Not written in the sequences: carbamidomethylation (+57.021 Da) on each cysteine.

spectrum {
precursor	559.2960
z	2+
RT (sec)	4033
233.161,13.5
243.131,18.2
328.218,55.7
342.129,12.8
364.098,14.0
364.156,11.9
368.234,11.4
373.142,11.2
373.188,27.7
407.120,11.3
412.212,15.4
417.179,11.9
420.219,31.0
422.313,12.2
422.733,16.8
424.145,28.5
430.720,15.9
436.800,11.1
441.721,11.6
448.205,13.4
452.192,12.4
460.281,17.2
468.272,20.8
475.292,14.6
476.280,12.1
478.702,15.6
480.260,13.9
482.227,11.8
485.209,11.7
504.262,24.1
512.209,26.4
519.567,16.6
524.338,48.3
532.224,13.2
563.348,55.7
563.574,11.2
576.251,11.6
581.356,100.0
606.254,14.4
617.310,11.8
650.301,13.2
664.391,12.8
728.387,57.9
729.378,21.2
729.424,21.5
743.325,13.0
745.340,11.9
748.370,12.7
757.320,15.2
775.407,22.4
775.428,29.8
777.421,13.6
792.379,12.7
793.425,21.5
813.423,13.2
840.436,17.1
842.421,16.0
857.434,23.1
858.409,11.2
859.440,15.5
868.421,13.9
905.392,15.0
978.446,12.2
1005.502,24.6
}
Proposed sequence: IFEM[Oxidation]GPVLT[Dehydrated]L (toss-up, 40%); or IFEM[Oxidation]GPVIT[Dehydrated]L (toss-up, 40%)
Mass alone cannot separate the I and L versions.
Neutral mass: 1116.577 Da
Assignments, assuming the first: 328.218 (y3); 524.338 (y5); 581.356 (y6); 728.387 (y7); 857.434 (y8); 563.348 (y6-18); 664.391 (y7-64); 576.251 (b5-18); 233.161 (a2); 424.145 (int. FEM[Oxidation])

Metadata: Protease used: trypsin. Spectra were acquired on timsTOF Pro.